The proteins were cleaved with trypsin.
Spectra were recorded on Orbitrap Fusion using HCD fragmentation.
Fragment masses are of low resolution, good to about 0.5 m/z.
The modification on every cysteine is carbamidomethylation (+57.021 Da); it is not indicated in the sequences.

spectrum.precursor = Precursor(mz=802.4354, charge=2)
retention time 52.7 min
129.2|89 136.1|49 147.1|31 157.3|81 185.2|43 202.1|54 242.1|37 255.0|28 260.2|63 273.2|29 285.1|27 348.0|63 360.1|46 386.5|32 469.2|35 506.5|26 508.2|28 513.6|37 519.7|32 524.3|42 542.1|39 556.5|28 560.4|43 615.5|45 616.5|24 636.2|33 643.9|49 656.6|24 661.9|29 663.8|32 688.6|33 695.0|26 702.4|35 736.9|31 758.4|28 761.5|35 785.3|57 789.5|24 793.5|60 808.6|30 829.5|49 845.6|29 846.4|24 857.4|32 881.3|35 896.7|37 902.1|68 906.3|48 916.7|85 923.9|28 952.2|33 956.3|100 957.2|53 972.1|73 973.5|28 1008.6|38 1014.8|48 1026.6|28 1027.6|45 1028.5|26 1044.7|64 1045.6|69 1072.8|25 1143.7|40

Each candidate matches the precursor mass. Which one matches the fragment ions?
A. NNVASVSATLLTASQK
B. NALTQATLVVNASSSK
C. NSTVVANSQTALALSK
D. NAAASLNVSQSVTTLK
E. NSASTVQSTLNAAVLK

E: NSASTVQSTLNAAVLK. Matched b and y ions stand at 3 for A, 1 for B, 2 for C, 3 for D and 12 for E.

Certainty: near certain
Labelled peaks: y1-H2O at 129.2, y1 at 147.1, b2-NH3 at 185.2, b2 at 202.1, b3-H2O at 255.0, y2 at 260.2, b3 at 273.2, b4 at 360.1, b6 at 560.4, y6 at 615.5, b8-NH3 at 758.4, p-H2O²⁺ at 793.5, y8 at 829.5, y9 at 916.7, y10-H2O at 1026.6, y10 at 1044.7, y11 at 1143.7